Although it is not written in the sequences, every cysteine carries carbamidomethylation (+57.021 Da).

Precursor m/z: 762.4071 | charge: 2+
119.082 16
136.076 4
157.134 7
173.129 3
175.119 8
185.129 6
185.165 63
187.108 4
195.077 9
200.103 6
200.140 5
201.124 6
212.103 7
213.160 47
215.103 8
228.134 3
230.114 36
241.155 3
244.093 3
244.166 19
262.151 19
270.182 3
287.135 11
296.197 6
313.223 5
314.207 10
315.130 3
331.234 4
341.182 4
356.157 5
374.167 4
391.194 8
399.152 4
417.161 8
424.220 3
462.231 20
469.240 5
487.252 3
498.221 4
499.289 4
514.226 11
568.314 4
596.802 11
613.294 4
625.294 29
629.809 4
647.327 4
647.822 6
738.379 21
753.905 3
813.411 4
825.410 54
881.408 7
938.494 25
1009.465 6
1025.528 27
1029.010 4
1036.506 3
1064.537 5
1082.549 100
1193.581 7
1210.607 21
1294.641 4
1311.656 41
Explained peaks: {"175.119": "y1", "262.151": "y2", "391.194": "y3", "462.231": "y4", "625.294": "y5", "738.379": "y6", "825.410": "y7", "938.494": "y8", "1025.528": "y9", "1082.549": "y10", "1210.607": "y11", "1311.656": "y12", "213.160": "b2", "314.207": "b3", "499.289": "b5", "374.167": "y3-NH3", "1064.537": "y10-H2O", "1193.581": "y11-NH3", "596.802": "y11-H2O²⁺", "647.327": "y12-H2O²⁺", "647.822": "y12-NH3²⁺", "296.197": "b3-H2O", "568.314": "b6-H2O", "185.165": "a2", "173.129": "internal VT-CO", "201.124": "internal VT", "212.103": "internal TQ-H2O", "230.114": "internal TQ", "287.135": "internal TQG", "136.076": "Imm-Y"}
Peptide candidates: {"LVTQGSLSLYAESR": 0.99}
Theoretical neutral mass: 1522.7991 Da
Mass error: +0.3 ppm
Bonds covered: 12 of 13
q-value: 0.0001
From protein: Slr0793 protein (slr0793, Q55934)
Residues: 121-134
Organism: Synechocystis sp.
Measured neutral mass: 1522.800 Da
Order not shown by the fragments: L1-V2

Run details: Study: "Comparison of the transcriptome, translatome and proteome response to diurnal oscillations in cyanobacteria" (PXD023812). The sample was obtained from Synechocystis sp. PCC 6803 substr. GT-I. Sample conditions: strain: PCC 6803 substrain GT-I; material: cells; medium: BG-11; setting: turbidostat photobioreactor, artificial day-night light regime, 7% CO2. Digestion of the proteins employed trypsin. Spectra were recorded on Q Exactive HF using HCD fragmentation.